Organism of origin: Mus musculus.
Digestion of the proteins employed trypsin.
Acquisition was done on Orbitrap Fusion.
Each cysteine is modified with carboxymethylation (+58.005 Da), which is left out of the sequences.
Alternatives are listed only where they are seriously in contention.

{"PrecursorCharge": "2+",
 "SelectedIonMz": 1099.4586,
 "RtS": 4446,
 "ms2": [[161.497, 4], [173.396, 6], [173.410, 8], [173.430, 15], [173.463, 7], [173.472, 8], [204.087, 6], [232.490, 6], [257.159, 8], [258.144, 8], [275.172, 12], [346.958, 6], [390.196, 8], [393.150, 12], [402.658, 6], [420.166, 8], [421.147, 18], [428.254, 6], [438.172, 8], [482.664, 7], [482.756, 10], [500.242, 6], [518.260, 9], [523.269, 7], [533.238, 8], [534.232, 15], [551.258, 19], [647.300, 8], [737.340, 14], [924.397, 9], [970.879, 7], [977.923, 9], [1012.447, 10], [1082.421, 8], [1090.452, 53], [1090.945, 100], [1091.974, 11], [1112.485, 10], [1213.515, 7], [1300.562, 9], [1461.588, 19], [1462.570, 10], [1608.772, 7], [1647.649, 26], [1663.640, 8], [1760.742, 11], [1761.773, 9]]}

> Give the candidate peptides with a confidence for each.
QDGHLWCSTTSNYEQDQK [0.99]

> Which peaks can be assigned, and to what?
[(257.159, "y2-H2O"), (258.144, "y2-NH3"), (275.172, "y2"), (390.196, "y3"), (420.166, "b4-H2O"), (421.147, "b4-NH3"), (438.172, "b4"), (500.242, "y4-H2O"), (518.260, "y4"), (533.238, "b5-H2O"), (534.232, "b5-NH3"), (551.258, "b5"), (647.300, "y5"), (737.340, "b6"), (924.397, "y7"), (977.923, "y16(2+)"), (1090.452, "precursor-H2O(2+)"), (1090.945, "precursor-NH3(2+)"), (1112.485, "y9"), (1213.515, "y10"), (1300.562, "y11"), (1461.588, "y12"), (1647.649, "y13"), (1663.640, "b14-NH3"), (1760.742, "y14")]